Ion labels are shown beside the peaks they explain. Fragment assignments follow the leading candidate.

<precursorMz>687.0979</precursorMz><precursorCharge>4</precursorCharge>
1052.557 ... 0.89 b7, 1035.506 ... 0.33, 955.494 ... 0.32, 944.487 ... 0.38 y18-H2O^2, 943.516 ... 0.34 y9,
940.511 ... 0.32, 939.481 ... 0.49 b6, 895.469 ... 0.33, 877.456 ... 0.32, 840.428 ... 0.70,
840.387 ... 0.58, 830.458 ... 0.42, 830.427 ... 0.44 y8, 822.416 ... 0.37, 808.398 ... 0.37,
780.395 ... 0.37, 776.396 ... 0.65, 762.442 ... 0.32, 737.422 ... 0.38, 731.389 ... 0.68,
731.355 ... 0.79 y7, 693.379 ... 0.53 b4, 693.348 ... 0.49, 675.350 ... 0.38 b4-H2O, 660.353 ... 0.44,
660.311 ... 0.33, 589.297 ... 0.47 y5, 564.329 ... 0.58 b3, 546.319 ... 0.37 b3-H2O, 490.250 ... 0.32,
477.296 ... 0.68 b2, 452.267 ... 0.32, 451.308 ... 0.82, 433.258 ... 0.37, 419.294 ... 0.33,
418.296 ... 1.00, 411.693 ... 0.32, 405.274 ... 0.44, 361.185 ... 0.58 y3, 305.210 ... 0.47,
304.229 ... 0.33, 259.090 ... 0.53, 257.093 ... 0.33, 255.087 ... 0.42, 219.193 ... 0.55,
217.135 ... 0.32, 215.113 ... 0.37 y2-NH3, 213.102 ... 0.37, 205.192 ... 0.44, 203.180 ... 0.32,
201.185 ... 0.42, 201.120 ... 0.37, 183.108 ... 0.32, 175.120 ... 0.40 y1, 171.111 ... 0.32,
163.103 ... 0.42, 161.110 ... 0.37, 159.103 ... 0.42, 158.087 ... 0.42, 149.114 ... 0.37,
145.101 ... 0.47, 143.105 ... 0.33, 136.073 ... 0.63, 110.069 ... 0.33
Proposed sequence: (itraq8)-TASEM(ox)VLADDNFSTIVAAVEEGR - 99%
Modifications: an iTRAQ 8-plex tag on the N-terminus and oxidation on M5
Molecular formula: C109[13C]7H189N30[15N]O43S
Intensity explained: 27%
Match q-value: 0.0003
Measured neutral mass: 2744.362 Da

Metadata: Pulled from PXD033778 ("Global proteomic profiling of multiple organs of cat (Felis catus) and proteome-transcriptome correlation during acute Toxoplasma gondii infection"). Sample species: Felis catus. Conditions of this sample: time: 7 days post-infection. Digestion: trypsin. Measurements were performed with TripleTOF 5600 as the instrument.